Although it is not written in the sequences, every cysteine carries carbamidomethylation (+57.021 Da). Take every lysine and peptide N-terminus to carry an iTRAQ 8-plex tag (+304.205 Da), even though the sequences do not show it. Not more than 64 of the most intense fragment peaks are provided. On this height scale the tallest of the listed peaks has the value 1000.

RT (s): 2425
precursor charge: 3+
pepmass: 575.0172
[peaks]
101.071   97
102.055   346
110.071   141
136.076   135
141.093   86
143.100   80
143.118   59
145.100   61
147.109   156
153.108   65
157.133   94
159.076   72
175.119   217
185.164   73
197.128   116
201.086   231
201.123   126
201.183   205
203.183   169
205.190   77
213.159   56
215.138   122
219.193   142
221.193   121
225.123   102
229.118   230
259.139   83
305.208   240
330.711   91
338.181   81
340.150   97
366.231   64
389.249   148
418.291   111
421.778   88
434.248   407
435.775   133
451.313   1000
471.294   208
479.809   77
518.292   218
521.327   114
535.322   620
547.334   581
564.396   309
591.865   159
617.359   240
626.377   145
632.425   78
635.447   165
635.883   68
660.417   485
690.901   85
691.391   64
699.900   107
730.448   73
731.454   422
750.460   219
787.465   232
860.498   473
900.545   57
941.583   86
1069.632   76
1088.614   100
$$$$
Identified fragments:
102.055: immonium E
305.208: whole tag
434.248: b1
451.313: y1
547.334: b2
564.396: y2
632.425: a3
660.417: b3
731.454: b4
750.460: y4
860.498: b5
1088.614: b7
Putative peptide: ELLAEIDALK (0.99)
Precursor error: -5.3 ppm | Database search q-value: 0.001 | Taxon: Microcystis aeruginosa

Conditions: Taxon: Microcystis aeruginosa. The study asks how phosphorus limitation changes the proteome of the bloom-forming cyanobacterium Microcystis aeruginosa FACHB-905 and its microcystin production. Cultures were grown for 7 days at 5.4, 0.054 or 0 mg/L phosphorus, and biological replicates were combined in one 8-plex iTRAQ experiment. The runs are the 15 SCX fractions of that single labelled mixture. Sample conditions: strain: FACHB-905; material: cells; medium: BG-11 with varied phosphorus; time: 7 days; mixed conditions: phosphorus 5.4 mg/L (2 replicates), 0.054 mg/L (3 replicates), 0 mg/L (3 replicates); fraction: SCX fraction 10. Protease: trypsin. The mass spectrometer used was Q Exactive HF, with HCD as the fragmentation method.